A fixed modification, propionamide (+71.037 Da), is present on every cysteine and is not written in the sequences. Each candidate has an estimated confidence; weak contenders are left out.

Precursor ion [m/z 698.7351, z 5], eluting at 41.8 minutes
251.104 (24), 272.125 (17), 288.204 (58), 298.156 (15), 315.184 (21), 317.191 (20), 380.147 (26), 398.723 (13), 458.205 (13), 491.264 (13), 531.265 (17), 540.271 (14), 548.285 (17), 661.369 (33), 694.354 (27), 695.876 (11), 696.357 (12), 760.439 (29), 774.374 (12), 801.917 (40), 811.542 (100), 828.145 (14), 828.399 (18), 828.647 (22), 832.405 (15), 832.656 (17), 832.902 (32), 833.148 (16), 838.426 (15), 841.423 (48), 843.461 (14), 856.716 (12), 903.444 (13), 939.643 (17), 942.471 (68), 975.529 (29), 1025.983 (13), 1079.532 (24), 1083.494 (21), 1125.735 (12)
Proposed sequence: YPIEHGIITNWDDMEKIW[Dioxidation]HHTFYNELR, probability 40% / something else, probability 60%
Fragment annotation: 942.47 y(7), 288.20 y(2), 841.42 y(6), 694.35 y(5), 1079.53 y(8), 1083.49 y(16)(2+), 531.27 y(8)-18(2+), 838.43 y(12)(2+), 540.27 y(8)(2+), 1025.98 y(15)(2+), 774.37 y(11)(2+)

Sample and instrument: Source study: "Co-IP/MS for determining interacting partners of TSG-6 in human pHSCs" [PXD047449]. Source species: Homo sapiens. Sample details: material: primary hepatic stellate cells; treatment: vehicle (PBS); time: 1 h; extract: anti-His tag co-immunoprecipitation. Proteins were cut into peptides with trypsin. Acquisition details: instrument Orbitrap Fusion, fragmentation HCD.